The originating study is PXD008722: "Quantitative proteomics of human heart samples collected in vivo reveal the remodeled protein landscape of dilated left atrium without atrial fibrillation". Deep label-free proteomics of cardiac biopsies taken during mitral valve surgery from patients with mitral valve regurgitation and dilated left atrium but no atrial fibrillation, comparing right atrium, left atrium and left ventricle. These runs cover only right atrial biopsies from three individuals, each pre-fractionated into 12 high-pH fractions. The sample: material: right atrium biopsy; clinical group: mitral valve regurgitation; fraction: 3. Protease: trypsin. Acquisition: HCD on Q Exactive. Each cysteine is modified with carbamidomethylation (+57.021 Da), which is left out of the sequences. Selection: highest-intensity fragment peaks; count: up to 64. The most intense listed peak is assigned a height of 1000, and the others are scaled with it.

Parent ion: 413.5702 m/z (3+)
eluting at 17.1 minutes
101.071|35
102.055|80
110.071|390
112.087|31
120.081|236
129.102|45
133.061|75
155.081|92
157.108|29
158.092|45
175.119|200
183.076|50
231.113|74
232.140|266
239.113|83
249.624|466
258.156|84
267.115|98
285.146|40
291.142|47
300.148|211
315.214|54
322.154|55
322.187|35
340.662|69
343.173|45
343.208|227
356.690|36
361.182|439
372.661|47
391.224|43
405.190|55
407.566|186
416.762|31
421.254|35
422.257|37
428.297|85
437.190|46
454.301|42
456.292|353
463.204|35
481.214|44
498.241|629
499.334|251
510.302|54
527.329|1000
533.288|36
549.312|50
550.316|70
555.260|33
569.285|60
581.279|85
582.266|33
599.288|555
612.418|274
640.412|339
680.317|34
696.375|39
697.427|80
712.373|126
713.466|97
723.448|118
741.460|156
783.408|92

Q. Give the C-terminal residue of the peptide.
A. Arginine, written R.

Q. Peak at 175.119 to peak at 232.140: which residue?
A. Observed difference: 57.021. Matching residue: glycine (G). Residue mass: 57.021.

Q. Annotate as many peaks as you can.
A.
102.055	immonium E
110.071	immonium H
112.087	immonium R-NH3
157.108	y1-H2O
158.092	y1-NH3
175.119	y1
232.140	y2
239.113	internal-TH
249.624	y4 2+
291.142	y5-H2O 2+
300.148	y5 2+
315.214	a3
343.173	y3-H2O
343.208	b3
356.690	y6 2+
361.182	y3
407.566	p-H2O 3+
428.297	a4
456.292	b4
481.214	y4-NH3
498.241	y4
499.334	a5
510.302	b5-NH3
527.329	b5
533.288	y10-NH3 2+
581.279	y5-H2O
582.266	y5-NH3
599.288	y5
612.418	a6
640.412	b6
712.373	y6
713.466	a7
723.448	b7-H2O
741.460	b7
783.408	y7

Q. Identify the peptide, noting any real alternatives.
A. RSVLALTHEGR 0.99

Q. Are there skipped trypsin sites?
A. Count: 1. Location: after R1.

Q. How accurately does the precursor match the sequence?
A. The theoretical m/z is 413.5703, which gives an error of -0.3 ppm.